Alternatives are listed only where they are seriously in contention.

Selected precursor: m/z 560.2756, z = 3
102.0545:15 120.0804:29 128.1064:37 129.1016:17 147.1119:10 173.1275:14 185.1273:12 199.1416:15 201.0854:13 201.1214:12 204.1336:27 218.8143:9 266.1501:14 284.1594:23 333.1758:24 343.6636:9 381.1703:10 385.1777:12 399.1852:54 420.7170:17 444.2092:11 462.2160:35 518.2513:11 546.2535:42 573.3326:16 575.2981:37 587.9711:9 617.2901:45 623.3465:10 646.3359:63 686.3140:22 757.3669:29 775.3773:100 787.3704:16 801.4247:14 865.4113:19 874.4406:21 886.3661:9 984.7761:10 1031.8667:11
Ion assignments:
- y1 +K, 147.1119
- y2 +G, 204.1336
- y3 +E, 333.1758
- y4 +E, 462.2160
- y5 +L, 575.2981
- y6 +A, 646.3359
- y7 +E, 775.3773
- y8 +V, 874.4406
- b2 +(ac)-LQ, 284.1594
- b3 +D, 399.1852
- b4 +F, 546.2535
- b5 +A, 617.2901
- y1-H2O, 129.1016
- y4-H2O, 444.2092
- y7-H2O, 757.3669
- b2-H2O, 266.1501
- b3-H2O, 381.1703
- b6-H2O, 686.3140
- a1, 128.1064
- internal TV-CO, 173.1275
- internal AL, 185.1273
- internal EA, 201.0854
- internal TV, 201.1214
- imm(E), 102.0545
- imm(F), 120.0804
Potential peptides:
#1 (ac)-LQDFASTVEALEEGK, probability 99%
Mods: acetylation on the N-terminus | Chemical formula: C73H115N17O28 | Monoisotopic mass: 1677.8097 Da | Precursor mass error: -2.8 ppm | Explained intensity: 79% | Cleavages seen: 12 of 14 | Protein match: Myosin-11 (MYH11, P35749) | Residues: 1380-1394 | Organism: Homo sapiens

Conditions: Source species: Homo sapiens. Proteins were subjected to digestion with trypsin. The data were collected using HCD fragmentation.